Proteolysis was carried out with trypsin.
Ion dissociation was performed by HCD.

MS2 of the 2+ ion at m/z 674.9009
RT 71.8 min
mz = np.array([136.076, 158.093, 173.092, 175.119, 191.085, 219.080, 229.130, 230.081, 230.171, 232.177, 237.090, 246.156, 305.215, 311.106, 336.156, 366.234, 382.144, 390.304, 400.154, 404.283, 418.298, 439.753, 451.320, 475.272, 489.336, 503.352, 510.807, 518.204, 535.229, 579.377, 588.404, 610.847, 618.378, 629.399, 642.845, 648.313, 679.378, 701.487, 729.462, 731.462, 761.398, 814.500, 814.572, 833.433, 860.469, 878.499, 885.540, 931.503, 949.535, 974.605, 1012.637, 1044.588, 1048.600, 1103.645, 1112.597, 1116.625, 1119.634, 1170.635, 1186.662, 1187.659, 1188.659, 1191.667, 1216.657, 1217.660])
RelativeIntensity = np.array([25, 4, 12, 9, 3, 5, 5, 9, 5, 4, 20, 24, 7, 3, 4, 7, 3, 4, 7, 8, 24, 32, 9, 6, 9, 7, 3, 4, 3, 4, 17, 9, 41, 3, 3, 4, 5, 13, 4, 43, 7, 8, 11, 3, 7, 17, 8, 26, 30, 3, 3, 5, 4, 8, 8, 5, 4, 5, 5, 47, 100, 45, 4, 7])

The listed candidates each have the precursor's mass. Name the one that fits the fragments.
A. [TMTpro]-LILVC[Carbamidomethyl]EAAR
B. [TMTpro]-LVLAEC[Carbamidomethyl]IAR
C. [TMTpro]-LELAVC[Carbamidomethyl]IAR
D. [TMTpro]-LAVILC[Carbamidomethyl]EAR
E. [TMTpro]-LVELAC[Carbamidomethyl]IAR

Candidate D: [TMTpro]-LAVILC[Carbamidomethyl]EAR. Matched b and y ions by option: 5 for A, 7 for B, 6 for C, 14 for D and 5 for E.

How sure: 99%
Peak assignments: 175.12 is y1, 246.16 is y2, 535.23 is y4, 648.31 is y5, 761.40 is y6, 860.47 is y7, 931.50 is y8, 418.30 is b1, 489.34 is b2, 588.40 is b3, 701.49 is b4, 814.57 is b5, 974.61 is b6, 1103.65 is b7, 158.09 is y1-17, 229.13 is y2-17, 518.20 is y4-17, 390.30 is a1, 305.22 is whole tag